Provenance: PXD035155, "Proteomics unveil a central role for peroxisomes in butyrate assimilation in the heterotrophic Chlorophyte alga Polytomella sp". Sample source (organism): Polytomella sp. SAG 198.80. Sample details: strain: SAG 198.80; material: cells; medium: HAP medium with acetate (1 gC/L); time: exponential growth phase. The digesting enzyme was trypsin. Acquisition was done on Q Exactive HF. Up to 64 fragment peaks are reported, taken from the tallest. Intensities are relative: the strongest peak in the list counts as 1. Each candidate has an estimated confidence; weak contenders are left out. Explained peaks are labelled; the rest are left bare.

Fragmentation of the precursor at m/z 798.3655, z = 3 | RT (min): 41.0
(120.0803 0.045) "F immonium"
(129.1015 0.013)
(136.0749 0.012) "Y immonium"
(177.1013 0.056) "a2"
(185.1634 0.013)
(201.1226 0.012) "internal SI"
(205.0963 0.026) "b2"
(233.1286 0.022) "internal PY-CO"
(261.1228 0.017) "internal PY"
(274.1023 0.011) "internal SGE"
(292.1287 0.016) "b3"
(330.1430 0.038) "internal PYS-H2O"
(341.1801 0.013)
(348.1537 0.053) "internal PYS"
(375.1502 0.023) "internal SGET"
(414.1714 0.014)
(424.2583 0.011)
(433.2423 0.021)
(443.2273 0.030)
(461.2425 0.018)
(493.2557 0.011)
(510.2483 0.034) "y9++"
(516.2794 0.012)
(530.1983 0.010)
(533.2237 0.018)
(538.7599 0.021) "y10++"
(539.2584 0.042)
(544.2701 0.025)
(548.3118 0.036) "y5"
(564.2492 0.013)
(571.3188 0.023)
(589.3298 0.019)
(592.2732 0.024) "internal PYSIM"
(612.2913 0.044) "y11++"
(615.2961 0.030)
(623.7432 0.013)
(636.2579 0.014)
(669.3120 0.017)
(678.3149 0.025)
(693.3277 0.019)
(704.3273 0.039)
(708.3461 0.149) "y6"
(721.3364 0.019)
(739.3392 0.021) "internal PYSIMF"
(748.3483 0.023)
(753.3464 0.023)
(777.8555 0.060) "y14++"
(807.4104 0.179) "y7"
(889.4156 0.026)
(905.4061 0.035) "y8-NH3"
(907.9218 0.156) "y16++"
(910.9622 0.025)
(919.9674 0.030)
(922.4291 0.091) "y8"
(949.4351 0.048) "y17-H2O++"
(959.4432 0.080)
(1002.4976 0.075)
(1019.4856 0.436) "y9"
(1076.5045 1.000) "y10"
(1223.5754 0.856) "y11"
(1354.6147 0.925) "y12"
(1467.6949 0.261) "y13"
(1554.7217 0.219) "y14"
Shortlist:
#1 GFSGETPYSIMFGPDVC(+57.02)GSTKR, probability 0.99
Modified residues: carbamidomethylation on C17; Monoisotopic mass: 2392.0828 Da; Precursor mass error: -3.4 ppm; Intensity explained: 87%; From protein: Calreticulin (PPAR00522_LOCUS11289, A0A7S0YGD2); Residues whose order the peaks leave open: G1-F2, G4-T6, P7-Y8, G18-R22